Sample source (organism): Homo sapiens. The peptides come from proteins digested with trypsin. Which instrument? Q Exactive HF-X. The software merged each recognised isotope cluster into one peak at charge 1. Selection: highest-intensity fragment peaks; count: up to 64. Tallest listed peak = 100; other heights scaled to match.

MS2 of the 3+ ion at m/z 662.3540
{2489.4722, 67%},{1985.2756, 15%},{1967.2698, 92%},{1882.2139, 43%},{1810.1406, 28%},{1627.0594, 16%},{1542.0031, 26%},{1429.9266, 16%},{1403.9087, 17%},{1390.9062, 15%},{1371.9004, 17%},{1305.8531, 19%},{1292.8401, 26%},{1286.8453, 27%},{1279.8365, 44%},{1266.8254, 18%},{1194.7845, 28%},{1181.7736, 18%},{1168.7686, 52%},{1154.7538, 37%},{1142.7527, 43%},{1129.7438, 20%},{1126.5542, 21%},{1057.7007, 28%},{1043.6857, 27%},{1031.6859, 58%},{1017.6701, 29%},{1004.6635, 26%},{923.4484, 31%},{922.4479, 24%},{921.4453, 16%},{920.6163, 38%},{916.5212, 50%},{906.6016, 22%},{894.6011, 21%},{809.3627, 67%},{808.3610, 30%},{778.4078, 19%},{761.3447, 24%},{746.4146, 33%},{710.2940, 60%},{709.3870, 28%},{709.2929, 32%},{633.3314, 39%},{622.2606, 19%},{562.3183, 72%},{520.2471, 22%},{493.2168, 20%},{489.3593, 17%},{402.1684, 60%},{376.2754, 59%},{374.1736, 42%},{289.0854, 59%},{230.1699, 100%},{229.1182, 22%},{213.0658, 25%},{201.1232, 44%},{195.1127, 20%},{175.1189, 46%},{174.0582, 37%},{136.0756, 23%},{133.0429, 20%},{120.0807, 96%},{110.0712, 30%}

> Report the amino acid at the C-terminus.
R, that is, arginine.

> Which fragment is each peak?
175.1189 y1 +R | 520.2471 y5 | 633.3314 y6 +I | 746.4146 y7 +L | 916.5212 y9 +GI | 562.3183 b3 +[TMT6plex]-FGQ | 709.3870 b4 +F | 1126.5542 b8 | 120.0807 imm. F | 133.0429 imm. C(cam) | 230.1699 cleaved tag

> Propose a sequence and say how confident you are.
[TMT6plex]-FGQFC[Carbamidomethyl]TVGILINSGSR
Estimated confidence: 0.99

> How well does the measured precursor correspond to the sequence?
Since the calculated m/z is 662.3541, the error works out to -0.1 ppm.